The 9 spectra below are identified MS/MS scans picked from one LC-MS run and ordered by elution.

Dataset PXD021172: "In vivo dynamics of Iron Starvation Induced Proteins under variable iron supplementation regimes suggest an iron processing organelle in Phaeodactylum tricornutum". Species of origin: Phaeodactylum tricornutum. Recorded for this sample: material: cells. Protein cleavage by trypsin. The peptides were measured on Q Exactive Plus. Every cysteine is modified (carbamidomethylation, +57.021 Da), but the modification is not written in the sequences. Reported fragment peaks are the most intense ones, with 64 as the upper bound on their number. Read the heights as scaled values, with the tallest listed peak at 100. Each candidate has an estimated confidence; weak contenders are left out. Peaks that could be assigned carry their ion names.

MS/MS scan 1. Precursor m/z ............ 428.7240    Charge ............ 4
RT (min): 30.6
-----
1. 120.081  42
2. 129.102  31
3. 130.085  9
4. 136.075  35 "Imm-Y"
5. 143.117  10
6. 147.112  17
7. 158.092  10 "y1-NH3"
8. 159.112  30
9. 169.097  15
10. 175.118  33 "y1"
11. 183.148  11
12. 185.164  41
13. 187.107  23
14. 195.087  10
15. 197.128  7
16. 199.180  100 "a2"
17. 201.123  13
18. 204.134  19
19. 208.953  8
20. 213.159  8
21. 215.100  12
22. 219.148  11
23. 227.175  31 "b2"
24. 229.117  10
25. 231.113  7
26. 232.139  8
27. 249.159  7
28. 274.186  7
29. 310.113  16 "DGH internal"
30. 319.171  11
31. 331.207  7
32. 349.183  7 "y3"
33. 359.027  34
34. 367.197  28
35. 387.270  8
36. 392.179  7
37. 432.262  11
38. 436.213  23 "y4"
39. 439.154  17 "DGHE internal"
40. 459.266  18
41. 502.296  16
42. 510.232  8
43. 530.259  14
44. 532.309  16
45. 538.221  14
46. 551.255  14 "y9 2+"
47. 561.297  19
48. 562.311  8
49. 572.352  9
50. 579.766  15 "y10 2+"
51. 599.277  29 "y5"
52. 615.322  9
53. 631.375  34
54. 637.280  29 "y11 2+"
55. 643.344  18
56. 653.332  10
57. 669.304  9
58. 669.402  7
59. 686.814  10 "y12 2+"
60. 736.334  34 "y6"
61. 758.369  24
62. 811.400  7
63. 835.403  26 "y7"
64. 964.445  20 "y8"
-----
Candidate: LILVDGHEVHYSSSR
Estimated confidence: secure, 99%
Modifications: none
Probable co-eluting peptide: VDLYYGK (2+), giving y1 147.112, y2 204.134, b2 215.100, y3 367.197, y4 530.259, y5 643.344, y6 758.369

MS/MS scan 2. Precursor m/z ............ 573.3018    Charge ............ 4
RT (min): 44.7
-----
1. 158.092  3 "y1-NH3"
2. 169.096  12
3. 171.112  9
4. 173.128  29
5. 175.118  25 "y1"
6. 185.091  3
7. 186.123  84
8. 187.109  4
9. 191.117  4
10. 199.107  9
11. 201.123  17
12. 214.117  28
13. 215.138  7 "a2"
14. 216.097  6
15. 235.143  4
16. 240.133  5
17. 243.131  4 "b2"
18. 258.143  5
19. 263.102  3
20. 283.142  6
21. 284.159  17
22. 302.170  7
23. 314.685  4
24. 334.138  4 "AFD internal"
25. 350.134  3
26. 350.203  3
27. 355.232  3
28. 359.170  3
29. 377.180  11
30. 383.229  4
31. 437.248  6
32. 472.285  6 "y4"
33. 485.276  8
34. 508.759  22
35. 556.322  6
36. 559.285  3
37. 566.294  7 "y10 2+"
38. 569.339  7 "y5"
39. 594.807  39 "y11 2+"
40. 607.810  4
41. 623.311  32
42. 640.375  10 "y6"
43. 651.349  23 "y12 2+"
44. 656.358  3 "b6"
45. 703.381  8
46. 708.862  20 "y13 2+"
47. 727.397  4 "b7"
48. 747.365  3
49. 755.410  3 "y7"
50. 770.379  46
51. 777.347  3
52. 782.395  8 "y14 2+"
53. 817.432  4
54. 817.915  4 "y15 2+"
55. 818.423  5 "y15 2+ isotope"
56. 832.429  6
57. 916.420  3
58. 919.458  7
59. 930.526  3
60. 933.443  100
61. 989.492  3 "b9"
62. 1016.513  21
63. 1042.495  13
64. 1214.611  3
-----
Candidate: LEKEGVAFDIGGYRDAPPSIR
Estimated confidence: secure, 99%
Modifications: none

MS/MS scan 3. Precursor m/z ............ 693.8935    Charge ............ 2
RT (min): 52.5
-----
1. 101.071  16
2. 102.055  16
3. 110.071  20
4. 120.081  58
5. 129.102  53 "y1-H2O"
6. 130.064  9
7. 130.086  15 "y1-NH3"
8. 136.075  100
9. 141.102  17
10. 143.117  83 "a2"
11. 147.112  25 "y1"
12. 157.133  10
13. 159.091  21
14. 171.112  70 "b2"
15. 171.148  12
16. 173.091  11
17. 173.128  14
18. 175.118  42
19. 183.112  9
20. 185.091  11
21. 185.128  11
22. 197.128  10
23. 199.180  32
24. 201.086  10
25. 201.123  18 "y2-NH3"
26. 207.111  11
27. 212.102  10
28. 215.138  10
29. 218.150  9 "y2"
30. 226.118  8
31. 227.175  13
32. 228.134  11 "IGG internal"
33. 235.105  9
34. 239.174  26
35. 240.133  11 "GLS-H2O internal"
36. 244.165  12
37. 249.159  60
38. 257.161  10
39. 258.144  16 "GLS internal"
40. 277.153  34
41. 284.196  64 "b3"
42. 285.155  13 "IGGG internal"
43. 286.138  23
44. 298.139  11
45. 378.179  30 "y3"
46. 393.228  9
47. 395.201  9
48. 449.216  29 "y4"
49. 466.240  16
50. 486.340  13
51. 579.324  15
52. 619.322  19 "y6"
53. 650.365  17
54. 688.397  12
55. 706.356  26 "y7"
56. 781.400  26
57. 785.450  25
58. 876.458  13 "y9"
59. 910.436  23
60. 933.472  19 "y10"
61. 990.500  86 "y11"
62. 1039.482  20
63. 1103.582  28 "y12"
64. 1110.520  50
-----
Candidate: VAIIGGGLSGLACAK
Estimated confidence: secure, 99%
Modifications: only the fixed ones
Probable co-eluting peptide: LYAEEMALAYGR (2+), giving y1 175.118, b2 277.153, y3 395.201, y4 466.240, y5 579.324, y7 781.400, y8 910.436, y9 1039.482, y10 1110.520

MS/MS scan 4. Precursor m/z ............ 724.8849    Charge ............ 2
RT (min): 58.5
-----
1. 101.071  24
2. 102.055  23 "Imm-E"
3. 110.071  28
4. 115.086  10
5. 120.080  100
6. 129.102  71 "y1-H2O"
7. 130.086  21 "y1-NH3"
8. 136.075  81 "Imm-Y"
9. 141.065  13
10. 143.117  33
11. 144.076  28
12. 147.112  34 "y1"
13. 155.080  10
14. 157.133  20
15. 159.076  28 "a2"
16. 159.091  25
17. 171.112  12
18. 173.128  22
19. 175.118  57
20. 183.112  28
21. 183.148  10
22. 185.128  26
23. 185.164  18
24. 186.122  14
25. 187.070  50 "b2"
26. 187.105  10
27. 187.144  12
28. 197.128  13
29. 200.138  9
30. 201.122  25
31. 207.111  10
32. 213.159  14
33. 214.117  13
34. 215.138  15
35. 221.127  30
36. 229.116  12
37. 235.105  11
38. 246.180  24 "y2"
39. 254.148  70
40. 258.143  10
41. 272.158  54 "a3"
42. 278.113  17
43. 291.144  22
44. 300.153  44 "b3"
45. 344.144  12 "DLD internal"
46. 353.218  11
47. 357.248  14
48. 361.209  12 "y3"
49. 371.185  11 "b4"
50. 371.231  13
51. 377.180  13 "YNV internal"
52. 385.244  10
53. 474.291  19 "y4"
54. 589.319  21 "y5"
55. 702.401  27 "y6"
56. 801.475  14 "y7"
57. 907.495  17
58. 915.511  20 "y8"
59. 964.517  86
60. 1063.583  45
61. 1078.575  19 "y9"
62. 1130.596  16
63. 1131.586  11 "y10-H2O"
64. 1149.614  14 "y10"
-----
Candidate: GEIAYNVIDLDVK
Estimated confidence: secure, 99%
Modifications: none

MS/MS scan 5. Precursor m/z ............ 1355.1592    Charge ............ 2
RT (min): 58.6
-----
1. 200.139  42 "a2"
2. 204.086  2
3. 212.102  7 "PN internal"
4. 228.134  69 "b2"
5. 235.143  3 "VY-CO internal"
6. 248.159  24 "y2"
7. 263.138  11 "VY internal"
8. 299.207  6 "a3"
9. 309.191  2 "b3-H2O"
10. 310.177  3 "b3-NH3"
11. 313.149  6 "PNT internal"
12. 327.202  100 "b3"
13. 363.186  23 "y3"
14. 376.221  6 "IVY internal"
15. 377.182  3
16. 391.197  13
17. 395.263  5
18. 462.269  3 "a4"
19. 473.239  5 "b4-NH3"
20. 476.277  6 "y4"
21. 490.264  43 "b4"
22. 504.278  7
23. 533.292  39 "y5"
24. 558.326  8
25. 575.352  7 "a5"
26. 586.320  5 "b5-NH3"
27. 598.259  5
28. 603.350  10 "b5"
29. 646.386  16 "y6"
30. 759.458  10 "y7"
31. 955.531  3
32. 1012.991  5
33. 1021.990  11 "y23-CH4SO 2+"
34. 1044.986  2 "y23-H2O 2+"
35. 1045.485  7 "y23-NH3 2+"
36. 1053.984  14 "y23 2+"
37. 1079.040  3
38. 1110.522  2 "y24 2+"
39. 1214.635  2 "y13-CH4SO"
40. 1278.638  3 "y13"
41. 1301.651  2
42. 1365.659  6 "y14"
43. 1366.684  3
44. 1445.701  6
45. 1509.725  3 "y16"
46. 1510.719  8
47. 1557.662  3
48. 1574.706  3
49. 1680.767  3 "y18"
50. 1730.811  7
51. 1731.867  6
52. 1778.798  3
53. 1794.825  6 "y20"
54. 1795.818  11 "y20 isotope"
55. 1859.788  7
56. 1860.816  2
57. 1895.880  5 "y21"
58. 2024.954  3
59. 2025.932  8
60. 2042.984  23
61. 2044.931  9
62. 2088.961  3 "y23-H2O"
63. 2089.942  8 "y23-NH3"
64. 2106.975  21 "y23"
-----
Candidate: NIVYLPNTGGGNGSSGGGSNM(ox)LLGIDTK
Estimated confidence: secure, 99%
Modifications: oxidation on M21

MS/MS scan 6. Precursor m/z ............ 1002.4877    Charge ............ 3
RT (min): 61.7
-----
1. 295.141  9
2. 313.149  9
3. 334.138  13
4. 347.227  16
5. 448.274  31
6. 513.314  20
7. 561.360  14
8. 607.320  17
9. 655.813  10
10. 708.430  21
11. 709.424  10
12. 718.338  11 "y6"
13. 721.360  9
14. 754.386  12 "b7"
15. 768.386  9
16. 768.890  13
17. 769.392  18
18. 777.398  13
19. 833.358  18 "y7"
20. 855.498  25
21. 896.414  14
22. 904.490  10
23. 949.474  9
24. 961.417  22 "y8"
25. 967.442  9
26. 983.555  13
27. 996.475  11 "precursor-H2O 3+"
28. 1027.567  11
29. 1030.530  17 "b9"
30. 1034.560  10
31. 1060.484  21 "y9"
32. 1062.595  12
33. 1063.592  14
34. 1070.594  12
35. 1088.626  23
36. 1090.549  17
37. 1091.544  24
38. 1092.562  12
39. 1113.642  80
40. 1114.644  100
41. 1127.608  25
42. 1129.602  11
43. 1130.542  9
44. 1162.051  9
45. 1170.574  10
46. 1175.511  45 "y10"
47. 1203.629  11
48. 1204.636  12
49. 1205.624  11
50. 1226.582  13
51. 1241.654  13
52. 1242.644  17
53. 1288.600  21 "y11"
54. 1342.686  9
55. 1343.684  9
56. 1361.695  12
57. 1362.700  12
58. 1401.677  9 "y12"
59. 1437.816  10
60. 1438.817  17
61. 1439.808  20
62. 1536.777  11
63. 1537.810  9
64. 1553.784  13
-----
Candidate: LYPSVGHLYPAGTTM(ox)LIDVQDEDELGR
Estimated confidence: probable, 90%
Modifications: oxidation on M15

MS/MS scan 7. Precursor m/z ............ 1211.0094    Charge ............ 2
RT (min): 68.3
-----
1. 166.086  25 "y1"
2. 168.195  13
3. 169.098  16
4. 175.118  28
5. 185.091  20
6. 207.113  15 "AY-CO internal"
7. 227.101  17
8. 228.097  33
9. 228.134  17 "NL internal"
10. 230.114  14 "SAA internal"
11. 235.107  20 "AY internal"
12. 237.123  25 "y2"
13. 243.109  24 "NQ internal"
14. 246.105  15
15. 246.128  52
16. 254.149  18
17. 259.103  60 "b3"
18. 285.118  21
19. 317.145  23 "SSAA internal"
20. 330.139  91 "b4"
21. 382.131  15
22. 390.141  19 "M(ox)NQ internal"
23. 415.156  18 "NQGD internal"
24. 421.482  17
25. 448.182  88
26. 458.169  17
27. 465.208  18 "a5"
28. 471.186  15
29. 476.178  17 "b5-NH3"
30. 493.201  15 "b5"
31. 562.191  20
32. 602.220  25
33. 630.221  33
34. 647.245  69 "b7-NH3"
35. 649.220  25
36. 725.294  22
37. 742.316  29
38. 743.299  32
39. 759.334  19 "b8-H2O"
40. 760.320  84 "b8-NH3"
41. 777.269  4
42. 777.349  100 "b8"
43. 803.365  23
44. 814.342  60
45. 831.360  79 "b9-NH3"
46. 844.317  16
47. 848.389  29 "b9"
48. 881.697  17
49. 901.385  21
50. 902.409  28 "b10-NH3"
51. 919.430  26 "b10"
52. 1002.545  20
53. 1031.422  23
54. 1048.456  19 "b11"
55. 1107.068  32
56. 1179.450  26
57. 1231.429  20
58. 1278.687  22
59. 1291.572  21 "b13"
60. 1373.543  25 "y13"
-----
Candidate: SGNAYGNLAAEWGSM(ox)NQGDSSAAF
Estimated confidence: probable, 90%
Modifications: oxidation on M15

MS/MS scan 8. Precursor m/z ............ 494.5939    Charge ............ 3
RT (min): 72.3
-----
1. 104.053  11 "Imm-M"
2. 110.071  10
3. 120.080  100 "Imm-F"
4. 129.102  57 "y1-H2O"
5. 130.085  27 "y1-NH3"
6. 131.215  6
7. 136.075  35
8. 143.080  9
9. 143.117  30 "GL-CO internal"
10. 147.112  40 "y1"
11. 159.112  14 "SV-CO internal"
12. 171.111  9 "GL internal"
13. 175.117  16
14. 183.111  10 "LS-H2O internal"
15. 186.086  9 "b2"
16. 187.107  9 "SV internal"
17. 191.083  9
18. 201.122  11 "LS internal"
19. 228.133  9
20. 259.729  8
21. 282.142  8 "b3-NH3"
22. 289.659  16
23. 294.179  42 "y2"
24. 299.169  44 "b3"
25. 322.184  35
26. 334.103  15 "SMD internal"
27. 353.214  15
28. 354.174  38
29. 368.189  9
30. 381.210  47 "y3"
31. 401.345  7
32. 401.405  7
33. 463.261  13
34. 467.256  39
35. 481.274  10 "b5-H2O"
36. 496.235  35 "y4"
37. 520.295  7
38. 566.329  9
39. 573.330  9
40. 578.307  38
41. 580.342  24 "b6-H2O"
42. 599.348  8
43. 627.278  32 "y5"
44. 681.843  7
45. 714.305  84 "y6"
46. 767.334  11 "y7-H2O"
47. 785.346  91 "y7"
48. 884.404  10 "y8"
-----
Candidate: QGLLSVVASMDSFK
Estimated confidence: secure, 99%
Modifications: none

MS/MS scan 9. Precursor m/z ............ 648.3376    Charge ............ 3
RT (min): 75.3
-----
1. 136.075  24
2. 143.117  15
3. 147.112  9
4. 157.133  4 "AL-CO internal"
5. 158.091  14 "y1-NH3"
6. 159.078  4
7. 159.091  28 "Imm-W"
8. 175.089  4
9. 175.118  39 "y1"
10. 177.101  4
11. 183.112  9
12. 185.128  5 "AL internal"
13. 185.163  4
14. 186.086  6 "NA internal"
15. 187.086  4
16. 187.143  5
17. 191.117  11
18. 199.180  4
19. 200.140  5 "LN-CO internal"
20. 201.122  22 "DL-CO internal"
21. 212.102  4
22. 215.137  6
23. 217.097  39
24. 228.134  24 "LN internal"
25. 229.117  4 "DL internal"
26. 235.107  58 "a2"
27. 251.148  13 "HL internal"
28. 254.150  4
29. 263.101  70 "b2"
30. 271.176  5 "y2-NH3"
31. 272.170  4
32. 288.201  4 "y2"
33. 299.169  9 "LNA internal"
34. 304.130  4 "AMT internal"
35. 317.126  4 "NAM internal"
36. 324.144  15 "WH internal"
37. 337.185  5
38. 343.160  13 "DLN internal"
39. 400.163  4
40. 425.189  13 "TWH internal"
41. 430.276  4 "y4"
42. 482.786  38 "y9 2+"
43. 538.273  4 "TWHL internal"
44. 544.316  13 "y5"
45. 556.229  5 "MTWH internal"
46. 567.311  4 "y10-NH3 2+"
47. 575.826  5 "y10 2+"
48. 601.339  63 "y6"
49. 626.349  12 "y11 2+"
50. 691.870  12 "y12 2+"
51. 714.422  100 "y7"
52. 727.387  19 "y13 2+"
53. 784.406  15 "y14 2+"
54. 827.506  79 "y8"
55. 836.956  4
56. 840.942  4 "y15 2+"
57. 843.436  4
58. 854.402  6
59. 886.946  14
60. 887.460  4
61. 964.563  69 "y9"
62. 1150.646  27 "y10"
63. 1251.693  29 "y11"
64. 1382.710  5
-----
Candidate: FDLNAMTWHLLGNAALR
Estimated confidence: secure, 99%
Modifications: none